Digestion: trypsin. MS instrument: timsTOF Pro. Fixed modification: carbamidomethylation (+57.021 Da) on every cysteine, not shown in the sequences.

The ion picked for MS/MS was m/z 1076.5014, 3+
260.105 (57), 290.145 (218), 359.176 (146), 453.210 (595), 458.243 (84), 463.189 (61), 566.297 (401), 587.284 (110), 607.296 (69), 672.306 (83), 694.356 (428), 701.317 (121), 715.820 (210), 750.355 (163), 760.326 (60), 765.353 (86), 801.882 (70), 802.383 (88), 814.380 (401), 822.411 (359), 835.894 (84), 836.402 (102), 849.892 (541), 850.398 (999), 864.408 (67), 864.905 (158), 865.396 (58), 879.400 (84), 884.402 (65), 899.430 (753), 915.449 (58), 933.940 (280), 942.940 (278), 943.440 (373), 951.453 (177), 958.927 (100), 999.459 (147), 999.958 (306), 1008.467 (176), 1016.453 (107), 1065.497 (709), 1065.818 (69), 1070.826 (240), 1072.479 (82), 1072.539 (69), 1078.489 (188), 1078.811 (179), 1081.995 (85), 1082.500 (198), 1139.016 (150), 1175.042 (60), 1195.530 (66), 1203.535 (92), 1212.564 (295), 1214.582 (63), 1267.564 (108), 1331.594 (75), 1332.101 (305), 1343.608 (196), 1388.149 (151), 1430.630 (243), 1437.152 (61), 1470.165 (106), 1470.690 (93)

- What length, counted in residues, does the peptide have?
  A total of 28 residues.

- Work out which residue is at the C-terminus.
  Arginine, i.e. R.

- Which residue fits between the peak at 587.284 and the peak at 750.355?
  They sit 163.071 apart, and that matches tyrosine (Y) (residue mass 163.063).

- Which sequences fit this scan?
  {"GMAVVEYEHPSEAVQAVSMFNEQQLYDR": "99%"}

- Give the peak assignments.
  b3 260.105 | y2 290.145 | b4 359.176 | y3 453.210 | b5 458.243 | y4 566.297 | b6 587.284 | y10^2 672.306 | y5 694.356 | y11^2 715.820 | b7 750.355 | y12^2 765.353 | b15^2 814.380 | y6 822.411 | b16^2 849.892 | b16^2 iso1 850.398 | y14^2 864.905 | b8 879.400 | b17^2 899.430 | b18-18^2 933.940 | b18^2 942.940 | b18^2 iso1 943.440 | y7 951.453 | b19-18^2 999.459 | b19-17^2 999.958 | b19^2 1008.467 | b9 1016.453 | y8 1065.497 | precursor-17^3 1070.826 | b20^2 1081.995 | b20^2 iso1 1082.500 | b21^2 1139.016 | y20^2 1175.042 | y9-17 1195.530 | b22^2 1203.535 | y9 1212.564 | b23^2 1267.564 | b24^2 1331.594 | y10 1343.608 | b25^2 1388.149 | y11 1430.630

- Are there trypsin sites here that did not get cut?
  Missed cleavages: none.

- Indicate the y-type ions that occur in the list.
  y2, y3, y4, y5, y6, y7, y8, y9, y10, y11, y12, y14 and y20.